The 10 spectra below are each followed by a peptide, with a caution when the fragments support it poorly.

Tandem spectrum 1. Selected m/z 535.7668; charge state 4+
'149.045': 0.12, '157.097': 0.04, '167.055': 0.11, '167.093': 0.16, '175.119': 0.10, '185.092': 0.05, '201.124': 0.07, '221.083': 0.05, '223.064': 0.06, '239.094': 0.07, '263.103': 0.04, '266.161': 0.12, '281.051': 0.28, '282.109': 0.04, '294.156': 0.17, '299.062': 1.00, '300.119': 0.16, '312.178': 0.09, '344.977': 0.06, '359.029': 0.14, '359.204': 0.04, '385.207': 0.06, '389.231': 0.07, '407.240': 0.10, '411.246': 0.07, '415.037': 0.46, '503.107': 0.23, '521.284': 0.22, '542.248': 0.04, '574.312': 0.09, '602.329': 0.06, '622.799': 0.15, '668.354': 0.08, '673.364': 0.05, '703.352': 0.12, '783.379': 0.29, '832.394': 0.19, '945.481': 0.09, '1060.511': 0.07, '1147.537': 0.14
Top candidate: H(+57.02)VINFDLPSDIEEYVHR
Confidence in the match: toss-up, 40%
Other possibilities: (+57.02)-HVINFDLPSDIEEYVHR [long shot, 35%]
Identified fragments, taking the likeliest candidate:
'149.045': 0.12 unassigned, '157.097': 0.04 int(PS-CO), '167.055': 0.11 unassigned, '167.093': 0.16 a1, '175.119': 0.10 y1, '185.092': 0.05 int(PS), '201.124': 0.07 unassigned, '221.083': 0.05 unassigned, '223.064': 0.06 unassigned, '239.094': 0.07 unassigned, '263.103': 0.04 int(FD), '266.161': 0.12 a2, '281.051': 0.28 unassigned, '282.109': 0.04 int(PSD-H2O), '294.156': 0.17 b2, '299.062': 1.00 unassigned, '300.119': 0.16 int(PSD), '312.178': 0.09 y2, '344.977': 0.06 unassigned, '359.029': 0.14 unassigned, '359.204': 0.04 unassigned, '385.207': 0.06 unassigned, '389.231': 0.07 b3-H2O, '407.240': 0.10 b3, '411.246': 0.07 y3, '415.037': 0.46 unassigned, '503.107': 0.23 unassigned, '521.284': 0.22 b4, '542.248': 0.04 int(PSDIE), '574.312': 0.09 y4, '602.329': 0.06 unassigned, '622.799': 0.15 y10 2+, '668.354': 0.08 b5, '673.364': 0.05 unassigned, '703.352': 0.12 y5, '783.379': 0.29 b6, '832.394': 0.19 y6, '945.481': 0.09 y7, '1060.511': 0.07 y8, '1147.537': 0.14 y9

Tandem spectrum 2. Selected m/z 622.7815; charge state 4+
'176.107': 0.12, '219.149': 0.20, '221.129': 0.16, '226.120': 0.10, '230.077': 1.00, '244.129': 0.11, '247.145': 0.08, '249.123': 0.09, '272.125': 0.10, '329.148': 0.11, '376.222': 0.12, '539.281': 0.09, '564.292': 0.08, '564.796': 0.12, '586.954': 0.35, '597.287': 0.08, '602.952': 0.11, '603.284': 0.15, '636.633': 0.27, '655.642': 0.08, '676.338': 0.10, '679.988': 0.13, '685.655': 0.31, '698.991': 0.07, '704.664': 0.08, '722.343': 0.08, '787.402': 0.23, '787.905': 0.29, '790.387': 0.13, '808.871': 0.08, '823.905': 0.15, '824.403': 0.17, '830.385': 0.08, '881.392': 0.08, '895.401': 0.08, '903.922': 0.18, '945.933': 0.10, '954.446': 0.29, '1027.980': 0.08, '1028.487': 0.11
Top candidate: EGNVFSC(+57.02)SVMHEALHNHYTQK
Confidence in the match: toss-up, 60%
Identified fragments:
'176.107': 0.12 unassigned, '219.149': 0.20 unassigned, '221.129': 0.16 unassigned, '226.120': 0.10 y5 3+, '230.077': 1.00 unassigned, '244.129': 0.11 unassigned, '247.145': 0.08 unassigned, '249.123': 0.09 unassigned, '272.125': 0.10 unassigned, '329.148': 0.11 unassigned, '376.222': 0.12 y3, '539.281': 0.09 y4, '564.292': 0.08 unassigned, '564.796': 0.12 unassigned, '586.954': 0.35 unassigned, '597.287': 0.08 unassigned, '602.952': 0.11 unassigned, '603.284': 0.15 unassigned, '636.633': 0.27 unassigned, '655.642': 0.08 unassigned, '676.338': 0.10 y5, '679.988': 0.13 unassigned, '685.655': 0.31 unassigned, '698.991': 0.07 unassigned, '704.664': 0.08 unassigned, '722.343': 0.08 unassigned, '787.402': 0.23 unassigned, '787.905': 0.29 unassigned, '790.387': 0.13 y6, '808.871': 0.08 unassigned, '823.905': 0.15 unassigned, '824.403': 0.17 unassigned, '830.385': 0.08 unassigned, '881.392': 0.08 unassigned, '895.401': 0.08 unassigned, '903.922': 0.18 unassigned, '945.933': 0.10 unassigned, '954.446': 0.29 unassigned, '1027.980': 0.08 unassigned, '1028.487': 0.11 unassigned

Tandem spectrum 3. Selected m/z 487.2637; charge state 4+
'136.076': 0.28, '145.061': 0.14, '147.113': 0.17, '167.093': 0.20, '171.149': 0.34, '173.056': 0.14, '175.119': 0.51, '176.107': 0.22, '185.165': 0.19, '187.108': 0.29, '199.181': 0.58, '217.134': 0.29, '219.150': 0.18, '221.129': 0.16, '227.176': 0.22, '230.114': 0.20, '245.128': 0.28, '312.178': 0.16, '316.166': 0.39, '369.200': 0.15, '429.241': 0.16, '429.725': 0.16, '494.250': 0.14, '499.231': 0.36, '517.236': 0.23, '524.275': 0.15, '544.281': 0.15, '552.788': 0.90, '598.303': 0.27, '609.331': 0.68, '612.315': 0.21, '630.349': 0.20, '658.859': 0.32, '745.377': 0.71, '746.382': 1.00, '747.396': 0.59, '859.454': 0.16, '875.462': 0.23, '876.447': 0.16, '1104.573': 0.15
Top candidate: GGSPFAIVITQQHQIH(+57.02)R
Confidence in the match: toss-up, 40%
Other possibilities: GGSPFAIVITQQH(+57.02)QIHR [long shot, 35%]
Identified fragments, taking the likeliest candidate:
'136.076': 0.28 unassigned, '145.061': 0.14 int(GS), '147.113': 0.17 unassigned, '167.093': 0.20 unassigned, '171.149': 0.34 unassigned, '173.056': 0.14 unassigned, '175.119': 0.51 y1, '176.107': 0.22 unassigned, '185.165': 0.19 unassigned, '187.108': 0.29 unassigned, '199.181': 0.58 unassigned, '217.134': 0.29 int(PF-CO), '219.150': 0.18 unassigned, '221.129': 0.16 unassigned, '227.176': 0.22 unassigned, '230.114': 0.20 int(TQ), '245.128': 0.28 int(PF), '312.178': 0.16 unassigned, '316.166': 0.39 int(PFA), '369.200': 0.15 y2, '429.241': 0.16 unassigned, '429.725': 0.16 y6-NH3 2+, '494.250': 0.14 unassigned, '499.231': 0.36 b6-H2O, '517.236': 0.23 b6, '524.275': 0.15 unassigned, '544.281': 0.15 y8-NH3 2+, '552.788': 0.90 y8 2+, '598.303': 0.27 unassigned, '609.331': 0.68 y9 2+, '612.315': 0.21 b7-H2O, '630.349': 0.20 y16 3+, '658.859': 0.32 y10 2+, '745.377': 0.71 unassigned, '746.382': 1.00 unassigned, '747.396': 0.59 y5, '859.454': 0.16 unassigned, '875.462': 0.23 y6, '876.447': 0.16 unassigned, '1104.573': 0.15 y8

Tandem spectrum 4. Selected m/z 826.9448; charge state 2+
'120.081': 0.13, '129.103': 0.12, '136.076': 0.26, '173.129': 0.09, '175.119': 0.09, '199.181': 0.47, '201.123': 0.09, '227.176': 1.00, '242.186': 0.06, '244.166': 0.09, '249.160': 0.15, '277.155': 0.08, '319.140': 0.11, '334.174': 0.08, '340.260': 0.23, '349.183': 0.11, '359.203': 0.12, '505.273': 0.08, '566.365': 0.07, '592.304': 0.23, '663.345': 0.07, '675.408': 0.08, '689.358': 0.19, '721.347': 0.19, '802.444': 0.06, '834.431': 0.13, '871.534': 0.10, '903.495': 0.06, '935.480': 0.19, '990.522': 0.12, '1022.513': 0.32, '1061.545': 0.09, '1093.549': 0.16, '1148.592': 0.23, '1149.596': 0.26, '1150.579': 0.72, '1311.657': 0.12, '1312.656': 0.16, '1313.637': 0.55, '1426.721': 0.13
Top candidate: LLIYS(+27.99)ASTLASGVSSR
Confidence in the match: toss-up, 40%
Other possibilities: LLIYSAS(+27.99)TLASGVSSR [long shot, 30%]; LLIYSAST(+27.99)LASGVSSR [long shot, 15%]
Identified fragments, taking the likeliest candidate:
'120.081': 0.13 unassigned, '129.103': 0.12 unassigned, '136.076': 0.26 imm(Y), '173.129': 0.09 unassigned, '175.119': 0.09 y1, '199.181': 0.47 a2, '201.123': 0.09 unassigned, '227.176': 1.00 b2, '242.186': 0.06 unassigned, '244.166': 0.09 unassigned, '249.160': 0.15 int(IY-CO), '277.155': 0.08 int(IY), '319.140': 0.11 unassigned, '334.174': 0.08 unassigned, '340.260': 0.23 b3, '349.183': 0.11 y3, '359.203': 0.12 unassigned, '505.273': 0.08 y5, '566.365': 0.07 unassigned, '592.304': 0.23 y6, '663.345': 0.07 y7, '675.408': 0.08 unassigned, '689.358': 0.19 unassigned, '721.347': 0.19 unassigned, '802.444': 0.06 unassigned, '834.431': 0.13 unassigned, '871.534': 0.10 unassigned, '903.495': 0.06 unassigned, '935.480': 0.19 unassigned, '990.522': 0.12 unassigned, '1022.513': 0.32 unassigned, '1061.545': 0.09 unassigned, '1093.549': 0.16 unassigned, '1148.592': 0.23 unassigned, '1149.596': 0.26 unassigned, '1150.579': 0.72 y12, '1311.657': 0.12 unassigned, '1312.656': 0.16 unassigned, '1313.637': 0.55 y13, '1426.721': 0.13 y14

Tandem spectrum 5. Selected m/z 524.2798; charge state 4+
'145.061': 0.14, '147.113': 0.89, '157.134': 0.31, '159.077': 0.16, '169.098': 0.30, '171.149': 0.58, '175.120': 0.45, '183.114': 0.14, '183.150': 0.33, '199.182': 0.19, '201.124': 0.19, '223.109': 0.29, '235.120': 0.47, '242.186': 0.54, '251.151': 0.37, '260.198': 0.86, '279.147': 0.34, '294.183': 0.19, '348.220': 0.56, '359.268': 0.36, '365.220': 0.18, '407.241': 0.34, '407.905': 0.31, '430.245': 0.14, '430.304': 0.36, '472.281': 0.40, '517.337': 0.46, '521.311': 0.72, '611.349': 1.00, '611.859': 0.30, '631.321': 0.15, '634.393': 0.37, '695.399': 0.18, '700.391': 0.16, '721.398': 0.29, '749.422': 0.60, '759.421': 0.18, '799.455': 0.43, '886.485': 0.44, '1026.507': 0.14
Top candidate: (+57.02)-VIHLSNLPHSGYSDSAVLK
Confidence in the match: long shot, 30%
Other possibilities: VIH(+57.02)LSNLPHSGYSDSAVLK [long shot, 5%]
Identified fragments, taking the likeliest candidate:
'145.061': 0.14 unassigned, '147.113': 0.89 y1, '157.134': 0.31 unassigned, '159.077': 0.16 unassigned, '169.098': 0.30 unassigned, '171.149': 0.58 unassigned, '175.120': 0.45 unassigned, '183.114': 0.14 unassigned, '183.150': 0.33 unassigned, '199.182': 0.19 unassigned, '201.124': 0.19 unassigned, '223.109': 0.29 unassigned, '235.120': 0.47 unassigned, '242.186': 0.54 a2, '251.151': 0.37 unassigned, '260.198': 0.86 y2, '279.147': 0.34 unassigned, '294.183': 0.19 unassigned, '348.220': 0.56 unassigned, '359.268': 0.36 y3, '365.220': 0.18 unassigned, '407.241': 0.34 b3, '407.905': 0.31 unassigned, '430.245': 0.14 unassigned, '430.304': 0.36 y4, '472.281': 0.40 unassigned, '517.337': 0.46 y5, '521.311': 0.72 unassigned, '611.349': 1.00 unassigned, '611.859': 0.30 unassigned, '631.321': 0.15 unassigned, '634.393': 0.37 unassigned, '695.399': 0.18 unassigned, '700.391': 0.16 unassigned, '721.398': 0.29 b6, '749.422': 0.60 unassigned, '759.421': 0.18 unassigned, '799.455': 0.43 unassigned, '886.485': 0.44 unassigned, '1026.507': 0.14 y10

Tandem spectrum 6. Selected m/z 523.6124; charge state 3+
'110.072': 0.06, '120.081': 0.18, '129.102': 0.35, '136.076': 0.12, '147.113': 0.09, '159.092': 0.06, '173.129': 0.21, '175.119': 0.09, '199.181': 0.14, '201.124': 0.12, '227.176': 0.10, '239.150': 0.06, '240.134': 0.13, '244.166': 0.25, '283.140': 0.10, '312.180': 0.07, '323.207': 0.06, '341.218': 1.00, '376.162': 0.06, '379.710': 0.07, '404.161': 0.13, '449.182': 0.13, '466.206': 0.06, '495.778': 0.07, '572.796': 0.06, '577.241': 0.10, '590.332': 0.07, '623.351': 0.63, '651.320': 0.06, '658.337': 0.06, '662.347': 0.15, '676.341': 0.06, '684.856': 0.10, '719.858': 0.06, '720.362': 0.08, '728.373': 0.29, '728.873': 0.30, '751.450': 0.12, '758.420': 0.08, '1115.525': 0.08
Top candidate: unassigned

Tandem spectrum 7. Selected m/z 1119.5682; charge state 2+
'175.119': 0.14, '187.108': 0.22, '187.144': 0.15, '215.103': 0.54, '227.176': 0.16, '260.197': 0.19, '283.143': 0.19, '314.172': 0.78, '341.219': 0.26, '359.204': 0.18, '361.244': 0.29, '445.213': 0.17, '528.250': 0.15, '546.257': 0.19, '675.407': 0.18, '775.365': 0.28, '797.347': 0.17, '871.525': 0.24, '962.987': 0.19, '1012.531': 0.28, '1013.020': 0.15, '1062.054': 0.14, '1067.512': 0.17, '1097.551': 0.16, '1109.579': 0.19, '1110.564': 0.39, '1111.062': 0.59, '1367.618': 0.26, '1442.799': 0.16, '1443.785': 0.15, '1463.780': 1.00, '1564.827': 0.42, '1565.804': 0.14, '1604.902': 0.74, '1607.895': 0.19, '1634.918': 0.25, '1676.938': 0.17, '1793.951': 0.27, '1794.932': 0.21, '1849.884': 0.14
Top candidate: DVVMTQTPASVSEPVGGTVTIK with a sodium ion in place of a proton (+21.982 Da) (unlocalised)
Confidence in the match: very likely, 90%
Identified fragments:
'175.119': 0.14 unassigned, '187.108': 0.22 a2, '187.144': 0.15 unassigned, '215.103': 0.54 b2, '227.176': 0.16 unassigned, '260.197': 0.19 y2, '283.143': 0.19 unassigned, '314.172': 0.78 b3, '341.219': 0.26 unassigned, '359.204': 0.18 unassigned, '361.244': 0.29 y3, '445.213': 0.17 b4, '528.250': 0.15 b5-H2O, '546.257': 0.19 b5, '675.407': 0.18 y7, '775.365': 0.28 b7, '797.347': 0.17 unassigned, '871.525': 0.24 y9, '962.987': 0.19 y19 2+, '1012.531': 0.28 y20 2+, '1013.020': 0.15 unassigned, '1062.054': 0.14 y21 2+, '1067.512': 0.17 unassigned, '1097.551': 0.16 unassigned, '1109.579': 0.19 y11, '1110.564': 0.39 p-H2O 2+, '1111.062': 0.59 p-NH3 2+, '1367.618': 0.26 b13, '1442.799': 0.16 unassigned, '1443.785': 0.15 unassigned, '1463.780': 1.00 y15, '1564.827': 0.42 y16, '1565.804': 0.14 unassigned, '1604.902': 0.74 unassigned, '1607.895': 0.19 unassigned, '1634.918': 0.25 unassigned, '1676.938': 0.17 unassigned, '1793.951': 0.27 y18, '1794.932': 0.21 unassigned, '1849.884': 0.14 unassigned

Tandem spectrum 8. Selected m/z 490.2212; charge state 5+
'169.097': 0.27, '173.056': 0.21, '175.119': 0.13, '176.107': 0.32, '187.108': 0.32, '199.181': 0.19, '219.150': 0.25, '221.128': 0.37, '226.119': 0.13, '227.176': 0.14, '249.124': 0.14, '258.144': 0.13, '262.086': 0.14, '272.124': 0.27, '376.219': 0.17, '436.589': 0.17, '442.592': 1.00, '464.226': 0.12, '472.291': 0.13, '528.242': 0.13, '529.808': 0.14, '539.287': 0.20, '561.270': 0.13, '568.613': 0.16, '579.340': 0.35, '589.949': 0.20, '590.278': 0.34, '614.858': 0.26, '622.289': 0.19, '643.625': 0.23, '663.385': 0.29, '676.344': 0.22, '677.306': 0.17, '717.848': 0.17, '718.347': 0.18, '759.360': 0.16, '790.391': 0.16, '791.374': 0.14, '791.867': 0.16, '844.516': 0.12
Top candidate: GDVFTC(+57.02)SVM(+15.99)H(+57.02)EALHNHYTQK
Confidence in the match: toss-up, 50%
Other possibilities: GDVFTC(+57.02)SVM(+15.99)HE(+57.02)ALHNHYTQK [long shot, 15%]; GDVFTC(+57.02)SVM(+15.99)HEALH(+57.02)NHYTQK [long shot, 5%]
Identified fragments, taking the likeliest candidate:
'169.097': 0.27 unassigned, '173.056': 0.21 b2, '175.119': 0.13 unassigned, '176.107': 0.32 unassigned, '187.108': 0.32 unassigned, '199.181': 0.19 unassigned, '219.150': 0.25 unassigned, '221.128': 0.37 unassigned, '226.119': 0.13 y5 3+, '227.176': 0.14 unassigned, '249.124': 0.14 unassigned, '258.144': 0.13 y2-NH3, '262.086': 0.14 unassigned, '272.124': 0.27 b3, '376.219': 0.17 y3, '436.589': 0.17 unassigned, '442.592': 1.00 unassigned, '464.226': 0.12 y7 2+, '472.291': 0.13 unassigned, '528.242': 0.13 unassigned, '529.808': 0.14 unassigned, '539.287': 0.20 y4, '561.270': 0.13 unassigned, '568.613': 0.16 unassigned, '579.340': 0.35 unassigned, '589.949': 0.20 y14 3+, '590.278': 0.34 y14 3+ 13C, '614.858': 0.26 unassigned, '622.289': 0.19 unassigned, '643.625': 0.23 unassigned, '663.385': 0.29 unassigned, '676.344': 0.22 y5, '677.306': 0.17 unassigned, '717.848': 0.17 y11 2+, '718.347': 0.18 y11 2+ 13C, '759.360': 0.16 unassigned, '790.391': 0.16 y6, '791.374': 0.14 y12 2+, '791.867': 0.16 unassigned, '844.516': 0.12 unassigned

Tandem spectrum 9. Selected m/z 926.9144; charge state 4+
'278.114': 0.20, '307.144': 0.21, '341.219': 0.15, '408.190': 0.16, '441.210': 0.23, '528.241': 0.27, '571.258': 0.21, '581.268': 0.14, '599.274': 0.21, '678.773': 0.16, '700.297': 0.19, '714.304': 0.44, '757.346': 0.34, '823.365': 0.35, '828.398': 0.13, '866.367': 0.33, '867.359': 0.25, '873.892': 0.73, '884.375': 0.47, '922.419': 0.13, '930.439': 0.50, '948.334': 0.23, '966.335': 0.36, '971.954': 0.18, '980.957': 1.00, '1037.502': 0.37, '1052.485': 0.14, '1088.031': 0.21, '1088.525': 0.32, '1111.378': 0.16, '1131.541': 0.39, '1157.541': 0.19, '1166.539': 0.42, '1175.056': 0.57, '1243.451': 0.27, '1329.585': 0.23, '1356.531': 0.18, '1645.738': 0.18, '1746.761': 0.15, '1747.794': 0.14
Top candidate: TPQNSADC(+47.98)TYNLSSTLTLTSTQYNSHKEYTC(+57.02)K
Confidence in the match: very likely, 85%
Modified residues: trioxidation on C8 and carbamidomethylation on C31 | Calculated mass: 3703.6254 Da
Identified fragments:
'278.114': 0.20 int(YN), '307.144': 0.21 y2, '341.219': 0.15 unassigned, '408.190': 0.16 y3, '441.210': 0.23 b4, '528.241': 0.27 b5, '571.258': 0.21 y4, '581.268': 0.14 b6-H2O, '599.274': 0.21 b6, '678.773': 0.16 unassigned, '700.297': 0.19 y5, '714.304': 0.44 b7, '757.346': 0.34 unassigned, '823.365': 0.35 y13 2+, '828.398': 0.13 y6, '866.367': 0.33 unassigned, '867.359': 0.25 unassigned, '873.892': 0.73 y14 2+, '884.375': 0.47 unassigned, '922.419': 0.13 p-H2O 4+, '930.439': 0.50 y15 2+, '948.334': 0.23 b9-H2O, '966.335': 0.36 b9, '971.954': 0.18 y16-H2O 2+, '980.957': 1.00 y16 2+, '1037.502': 0.37 y17 2+, '1052.485': 0.14 y8, '1088.031': 0.21 y18 2+, '1088.525': 0.32 y18 2+ 13C, '1111.378': 0.16 b10-H2O, '1131.541': 0.39 y19 2+, '1157.541': 0.19 unassigned, '1166.539': 0.42 y9, '1175.056': 0.57 y20 2+, '1243.451': 0.27 b11, '1329.585': 0.23 y10, '1356.531': 0.18 b12, '1645.738': 0.18 y13, '1746.761': 0.15 y14, '1747.794': 0.14 unassigned

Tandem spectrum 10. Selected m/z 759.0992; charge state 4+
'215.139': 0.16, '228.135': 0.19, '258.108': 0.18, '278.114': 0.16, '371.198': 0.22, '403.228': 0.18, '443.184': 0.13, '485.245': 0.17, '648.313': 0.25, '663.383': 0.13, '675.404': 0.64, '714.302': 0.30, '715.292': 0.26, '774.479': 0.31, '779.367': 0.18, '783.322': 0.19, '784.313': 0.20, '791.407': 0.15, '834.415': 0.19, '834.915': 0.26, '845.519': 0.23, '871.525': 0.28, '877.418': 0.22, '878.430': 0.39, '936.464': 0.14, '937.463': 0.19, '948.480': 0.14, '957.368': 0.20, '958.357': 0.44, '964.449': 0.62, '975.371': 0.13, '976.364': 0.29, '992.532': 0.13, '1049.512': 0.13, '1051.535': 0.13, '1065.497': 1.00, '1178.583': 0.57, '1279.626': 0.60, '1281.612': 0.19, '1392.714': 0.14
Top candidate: TPQN(+0.98)SADC(+57.02)TYNLSSTLTLTSTQYNSHK
Confidence in the match: long shot, 30%
Other possibilities: TPQNSADC(+57.02)TYN(+0.98)LSSTLTLTSTQYNSHK [long shot, 30%]; TPQ(+0.98)NSADC(+57.02)TYNLSSTLTLTSTQYNSHK [long shot, 15%]; TPQNSADC(+57.02)TYNLSSTLTLTSTQYNSHK isolated at M+1 [long shot, 10%]
Identified fragments, taking the likeliest candidate:
'215.139': 0.16 int(TL), '228.135': 0.19 int(NL), '258.108': 0.18 unassigned, '278.114': 0.16 int(YN), '371.198': 0.22 unassigned, '403.228': 0.18 unassigned, '443.184': 0.13 unassigned, '485.245': 0.17 y4, '648.313': 0.25 y5, '663.383': 0.13 unassigned, '675.404': 0.64 unassigned, '714.302': 0.30 unassigned, '715.292': 0.26 b7, '774.479': 0.31 unassigned, '779.367': 0.18 unassigned, '783.322': 0.19 unassigned, '784.313': 0.20 unassigned, '791.407': 0.15 unassigned, '834.415': 0.19 y15 2+, '834.915': 0.26 y15 2+ 13C, '845.519': 0.23 unassigned, '871.525': 0.28 unassigned, '877.418': 0.22 y7, '878.430': 0.39 unassigned, '936.464': 0.14 unassigned, '937.463': 0.19 unassigned, '948.480': 0.14 unassigned, '957.368': 0.20 unassigned, '958.357': 0.44 b9-H2O, '964.449': 0.62 y8, '975.371': 0.13 unassigned, '976.364': 0.29 b9, '992.532': 0.13 unassigned, '1049.512': 0.13 unassigned, '1051.535': 0.13 unassigned, '1065.497': 1.00 y9, '1178.583': 0.57 y10, '1279.626': 0.60 y11, '1281.612': 0.19 unassigned, '1392.714': 0.14 y12

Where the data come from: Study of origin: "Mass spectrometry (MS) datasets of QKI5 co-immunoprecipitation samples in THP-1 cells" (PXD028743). Origin (species): Homo sapiens. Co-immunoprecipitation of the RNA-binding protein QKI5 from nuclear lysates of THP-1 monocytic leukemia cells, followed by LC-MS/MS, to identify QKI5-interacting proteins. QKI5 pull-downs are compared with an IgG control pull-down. Sample details: strain: THP-1; material: nuclear lysate; treatment: anti-QKI5 immunoprecipitation. The enzyme used for digestion was trypsin. How were the spectra acquired? On Q Exactive, using HCD.